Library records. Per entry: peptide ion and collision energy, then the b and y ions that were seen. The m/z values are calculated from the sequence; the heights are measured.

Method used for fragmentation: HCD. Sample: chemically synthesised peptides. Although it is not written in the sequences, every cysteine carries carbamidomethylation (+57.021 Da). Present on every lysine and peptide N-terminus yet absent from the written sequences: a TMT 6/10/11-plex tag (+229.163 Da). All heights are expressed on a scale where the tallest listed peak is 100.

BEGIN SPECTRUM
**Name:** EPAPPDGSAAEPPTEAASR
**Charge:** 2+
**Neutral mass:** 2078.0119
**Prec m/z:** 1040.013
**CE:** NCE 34
#m/z (Th), Intensity, assignment
1720.81, 17, y18
1623.76, 2, y17
1552.72, 24, y16
1455.67, 12, y15
1358.62, 4, y14
1348.66, 1, b12
1251.61, 27, b11
1243.59, 49, y13
1186.57, 3, y12
1122.56, 4, b10
1099.54, 4, y11
1051.53, 3, b9
1028.50, 5, y10
980.49, 2, b8
957.46, 5, y9
860.91, 10, y18++
836.44, 40, b6
828.42, 84, y8
812.38, 3, y17++
776.87, 100, y16++
731.37, 3, y7
728.34, 3, y15++
624.36, 5, b4
533.27, 2, y5
527.30, 64, b3
456.27, 15, b2
404.23, 12, y4
359.21, 89, b1
333.19, 2, y3
262.15, 1, y2
175.12, 6, y1
END SPECTRUM

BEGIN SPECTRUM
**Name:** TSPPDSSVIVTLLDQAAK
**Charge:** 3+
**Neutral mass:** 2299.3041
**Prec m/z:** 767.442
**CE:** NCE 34
#m/z (Th), Intensity, assignment
1212.67, 23, b10
1113.60, 26, b9
1088.65, 22, y8
1000.51, 96, b8
987.60, 9, y7
901.45, 27, b7
874.52, 59, y6
761.44, 89, y5
727.38, 10, b5
646.41, 40, y4
518.35, 59, y3
447.31, 100, y2
418.25, 10, b2
376.28, 57, y1
END SPECTRUM

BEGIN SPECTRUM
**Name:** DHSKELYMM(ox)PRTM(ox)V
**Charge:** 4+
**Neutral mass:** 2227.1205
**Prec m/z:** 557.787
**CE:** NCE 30
#m/z (Th), Intensity, assignment
1060.46, 3, y8
897.40, 8, y7
805.41, 1, b9++
766.36, 7, y6
731.89, 12, b8++
704.35, 16, b13+++
666.37, 41, b7++
655.34, 5, b12+++
621.66, 2, b11+++
619.32, 35, y5
584.84, 53, b6++
569.29, 12, b3
537.28, 13, b9+++
528.30, 45, b5++
488.26, 12, b8+++
482.26, 14, b2
463.78, 10, b4++
449.20, 3, y7++
444.58, 67, b7+++
390.23, 90, b6+++
383.68, 2, y6++
352.53, 100, b5+++
345.20, 12, b1
310.17, 4, y5++
309.52, 12, b4+++
285.15, 9, b3++
241.63, 8, b2++
118.09, 10, y1
END SPECTRUM

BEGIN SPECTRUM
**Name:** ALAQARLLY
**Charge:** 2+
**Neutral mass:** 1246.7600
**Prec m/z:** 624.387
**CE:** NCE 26
#m/z (Th), Intensity, assignment
947.57, 44, y8
834.48, 31, y7
763.45, 8, y6
684.42, 7, b5
635.39, 7, y5
613.39, 21, b4
533.85, 100, b8++
485.33, 10, b3
477.31, 21, b7++
420.77, 36, b6++
414.29, 18, b2
301.21, 22, b1
295.17, 11, y2
182.08, 5, y1
END SPECTRUM

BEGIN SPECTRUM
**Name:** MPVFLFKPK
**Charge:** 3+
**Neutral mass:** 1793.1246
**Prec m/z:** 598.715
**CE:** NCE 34
#m/z (Th), Intensity, assignment
1090.74, 2, y5
977.65, 5, y4
964.55, 2, b6
830.59, 5, y3
817.48, 5, b5
717.47, 100, y8++
704.40, 8, b4
668.94, 3, y7++
661.41, 41, b7++
619.41, 20, y6++
557.33, 8, b3
545.87, 12, y5++
489.33, 17, y4++
473.33, 73, y2
458.26, 2, b2
415.80, 9, y3++
376.28, 6, y1
361.21, 97, b1
END SPECTRUM

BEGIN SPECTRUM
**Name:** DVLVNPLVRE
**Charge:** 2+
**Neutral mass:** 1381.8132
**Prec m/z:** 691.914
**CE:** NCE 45
#m/z (Th), Intensity, assignment
1038.63, 4, y9
939.56, 2, y8
826.48, 3, y7
770.46, 37, b5
727.41, 3, y6
656.42, 33, b4
613.37, 11, y5
557.35, 72, b3
516.31, 1, y4
444.27, 58, b2
403.23, 9, y3
345.20, 100, b1
304.16, 13, y2
148.06, 2, y1
END SPECTRUM

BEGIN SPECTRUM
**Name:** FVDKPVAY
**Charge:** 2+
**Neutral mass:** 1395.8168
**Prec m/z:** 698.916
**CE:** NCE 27
#m/z (Th), Intensity, assignment
1020.59, 11, y7
948.59, 6, b4
921.52, 9, y6
806.50, 64, y5
608.38, 92, b7++
591.33, 100, b3
572.86, 67, b6++
523.33, 6, b5++
476.31, 13, b2
474.80, 39, b4++
449.24, 8, y4
377.24, 21, b1
253.12, 2, y2
END SPECTRUM

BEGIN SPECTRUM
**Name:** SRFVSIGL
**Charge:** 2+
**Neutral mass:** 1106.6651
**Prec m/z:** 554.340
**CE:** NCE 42
#m/z (Th), Intensity, assignment
976.58, 4, b7
919.56, 4, b6
806.47, 29, b5
791.48, 11, y7
719.44, 9, b4
620.37, 9, b3
488.79, 26, b7++
488.31, 4, y5
473.30, 13, b2
460.28, 16, b6++
403.74, 100, b5++
389.24, 8, y4
360.22, 19, b4++
317.20, 12, b1
302.21, 5, y3
189.12, 69, y2
132.10, 56, y1
END SPECTRUM

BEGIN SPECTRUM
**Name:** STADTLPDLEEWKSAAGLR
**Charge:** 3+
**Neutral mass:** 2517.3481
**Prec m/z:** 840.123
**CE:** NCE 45
#m/z (Th), Intensity, assignment
1700.92, 7, y13
1603.86, 1, y12
1488.84, 6, y11
1375.75, 3, y10
1272.65, 1, b10
1246.71, 5, y9
1143.61, 1, b9
1117.67, 8, y8
1030.53, 12, b8
931.59, 4, y7
850.96, 5, y13++
818.45, 18, b6
802.44, 3, y12++
744.92, 6, y11++
705.36, 46, b5
623.86, 3, y9++
604.31, 100, b4
574.33, 12, y6
559.34, 5, y8++
489.29, 14, b3
487.30, 6, y5
466.30, 1, y7++
418.25, 18, b2
416.26, 7, y4
345.22, 5, y3
317.20, 18, b1
288.20, 2, y2
175.12, 28, y1
END SPECTRUM